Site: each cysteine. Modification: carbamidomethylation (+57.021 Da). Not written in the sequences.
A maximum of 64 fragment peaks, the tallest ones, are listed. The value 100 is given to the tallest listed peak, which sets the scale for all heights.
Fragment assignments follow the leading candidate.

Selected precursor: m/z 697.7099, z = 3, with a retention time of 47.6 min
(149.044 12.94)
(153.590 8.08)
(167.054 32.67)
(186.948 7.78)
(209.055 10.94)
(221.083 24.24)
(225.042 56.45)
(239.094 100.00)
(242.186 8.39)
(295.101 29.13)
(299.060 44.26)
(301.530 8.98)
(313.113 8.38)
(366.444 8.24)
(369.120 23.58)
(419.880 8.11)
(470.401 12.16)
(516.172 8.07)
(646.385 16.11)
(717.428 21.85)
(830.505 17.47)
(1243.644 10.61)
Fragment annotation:
b_2 242.186
y_5 646.385
y_6 717.428
y_7 830.505
Leading candidate: LKTDTAAFNQGNLAETLRK
Match probability: 60%
Lower-ranked matches: none
Observed mass: 2090.108 Da

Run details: Sample from Nitrospira moscoviensis. Conditions of this sample: run type: fraction series; strain: M-1; genome: NZ_CP011801.1; material: cells; medium: NOB mineral salts medium with nitrite; setting: membrane bioreactor, steady state; extract: soluble protein fraction, high pH reversed-phase fractionated; fraction: high pH fraction 7. The peptides result from digestion with trypsin. The experiment used Q Exactive as its mass spectrometer.